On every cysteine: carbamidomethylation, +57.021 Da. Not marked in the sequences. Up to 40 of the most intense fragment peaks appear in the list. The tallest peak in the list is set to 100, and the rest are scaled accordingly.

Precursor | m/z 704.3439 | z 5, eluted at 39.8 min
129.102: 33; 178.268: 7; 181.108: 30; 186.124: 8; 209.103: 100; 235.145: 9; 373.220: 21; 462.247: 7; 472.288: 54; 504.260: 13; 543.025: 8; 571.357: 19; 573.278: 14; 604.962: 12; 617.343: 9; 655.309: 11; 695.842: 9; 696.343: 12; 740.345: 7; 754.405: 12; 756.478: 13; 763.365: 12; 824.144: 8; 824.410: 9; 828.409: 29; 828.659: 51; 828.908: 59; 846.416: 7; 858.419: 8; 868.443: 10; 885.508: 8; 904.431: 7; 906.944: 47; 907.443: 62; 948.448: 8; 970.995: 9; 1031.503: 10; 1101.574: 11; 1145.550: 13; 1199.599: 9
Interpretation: none found
Measured neutral mass: 3516.683 Da

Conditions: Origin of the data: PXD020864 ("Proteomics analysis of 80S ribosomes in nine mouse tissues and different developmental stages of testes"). Source organism: Mus musculus. The study profiles the protein composition of 80S monosomes purified from nine adult mouse tissues to look for tissue-specific ribosome heterogeneity. It also profiles testes at 1, 2, 3 and 4 weeks after birth to follow ribosome composition during testis development. Recorded for this sample: material: brain; time: adult; extract: 80S ribosome (monosome) proteins. Proteolysis was carried out with trypsin. Which instrument and fragmentation? Orbitrap Fusion Lumos and HCD.